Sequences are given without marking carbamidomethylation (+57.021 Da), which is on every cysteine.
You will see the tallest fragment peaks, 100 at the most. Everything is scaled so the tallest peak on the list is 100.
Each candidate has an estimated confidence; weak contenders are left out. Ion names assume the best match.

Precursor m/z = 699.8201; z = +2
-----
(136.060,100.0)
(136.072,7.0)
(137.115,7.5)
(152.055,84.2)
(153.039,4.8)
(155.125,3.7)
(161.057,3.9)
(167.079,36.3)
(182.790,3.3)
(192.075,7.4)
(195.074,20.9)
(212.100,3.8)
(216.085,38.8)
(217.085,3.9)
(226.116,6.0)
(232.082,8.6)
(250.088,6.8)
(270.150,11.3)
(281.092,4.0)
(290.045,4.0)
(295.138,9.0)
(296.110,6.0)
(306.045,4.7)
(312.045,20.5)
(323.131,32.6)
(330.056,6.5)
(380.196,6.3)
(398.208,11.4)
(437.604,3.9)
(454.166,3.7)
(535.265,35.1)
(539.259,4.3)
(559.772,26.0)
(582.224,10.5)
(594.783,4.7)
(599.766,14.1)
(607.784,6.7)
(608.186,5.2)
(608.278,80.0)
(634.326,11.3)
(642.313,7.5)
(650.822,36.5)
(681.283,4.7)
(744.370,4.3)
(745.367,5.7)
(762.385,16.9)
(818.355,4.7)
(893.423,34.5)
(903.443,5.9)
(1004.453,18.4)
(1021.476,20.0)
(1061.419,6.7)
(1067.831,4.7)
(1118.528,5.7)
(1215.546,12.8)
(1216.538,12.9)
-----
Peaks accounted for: 137.115 (y1-H2O) | 155.125 (y1) | 270.150 (y2) | 281.092 (b2) | 380.196 (y3-H2O) | 398.208 (y3) | 535.265 (y4) | 539.259 (b5-H3PO4) | 559.772 (y9++) | 634.326 (y5) | 650.822 (prec-H3PO4++) | 744.370 (y6-H2O) | 745.367 (y6-NH3) | 762.385 (y6) | 893.423 (y7) | 903.443 (b8-H3PO4) | 1004.453 (y8-NH3) | 1021.476 (y8) | 1118.528 (y9)
Peptide: LS[Phospho]PQMQVHQDK[Label:13C(6)15N(2)], probability 99%
PTMs: phosphorylation on S2 and a heavy SILAC label on K11 | Molecular formula: C49[13C]6H92N15[15N]2O21PS | Share of listed intensity explained: 31% | From protein: Nucleosome-remodeling factor subunit BPTF (BPTF, Q12830) | Protein positions: 2369-2379 | Organism: Homo sapiens | Measured neutral mass: 1397.626 Da | Order not fixed by the main ion series: L1-S2

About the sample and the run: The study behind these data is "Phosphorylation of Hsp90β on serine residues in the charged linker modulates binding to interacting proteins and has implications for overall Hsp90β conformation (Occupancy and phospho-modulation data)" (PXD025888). The sample material stems from Homo sapiens. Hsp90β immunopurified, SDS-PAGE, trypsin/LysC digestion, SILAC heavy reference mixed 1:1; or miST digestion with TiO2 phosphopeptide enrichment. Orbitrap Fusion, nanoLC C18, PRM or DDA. Data were collected on Orbitrap Fusion.